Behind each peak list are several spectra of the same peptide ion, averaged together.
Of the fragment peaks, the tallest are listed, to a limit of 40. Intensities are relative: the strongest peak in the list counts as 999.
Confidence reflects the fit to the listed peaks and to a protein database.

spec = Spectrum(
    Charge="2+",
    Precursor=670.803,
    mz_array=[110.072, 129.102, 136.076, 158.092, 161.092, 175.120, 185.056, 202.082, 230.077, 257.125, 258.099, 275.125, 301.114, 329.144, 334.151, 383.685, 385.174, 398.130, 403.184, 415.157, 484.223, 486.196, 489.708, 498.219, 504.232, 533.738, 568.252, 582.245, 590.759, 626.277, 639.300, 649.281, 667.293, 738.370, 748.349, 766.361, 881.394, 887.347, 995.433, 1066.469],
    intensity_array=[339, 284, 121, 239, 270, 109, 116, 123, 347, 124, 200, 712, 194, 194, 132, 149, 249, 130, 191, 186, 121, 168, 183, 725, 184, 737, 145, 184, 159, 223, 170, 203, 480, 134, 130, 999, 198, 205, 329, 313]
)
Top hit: HHQTYVN[+0.9840]NANAA (medium); HHQTYVNN[+0.9840]ANAA (very low)
The site of the modification is ambiguous.
Organism: Escherichia coli
Identified fragments under the best match: 161.09 y2, 275.13 b2, 403.18 b3, 504.23 b4, 667.29 b5, 766.36 b6, 383.69 b6^2, 881.39 b7, 995.43 b8, 498.22 b8^2, 1066.47 b9, 533.74 b9^2, 590.76 b10^2, 626.28 b11^2, 257.13 y3-H2O, 329.14 y4-NH3, 385.17 b3-H2O, 649.28 b5-H2O, 748.35 b6-H2O, 489.71 b8-NH3^2, 582.25 b10-NH3^2, 639.30 a5, 738.37 a6, 202.08 internal N[+0.9840]N-CO, 230.08 internal N[+0.9840]N, 301.11 internal N[+0.9840]NA, 415.16 internal N[+0.9840]NAN, 110.07 immonium H, 136.08 immonium Y

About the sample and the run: The biological material was derived from Escherichia coli. Ions fragmented via HCD.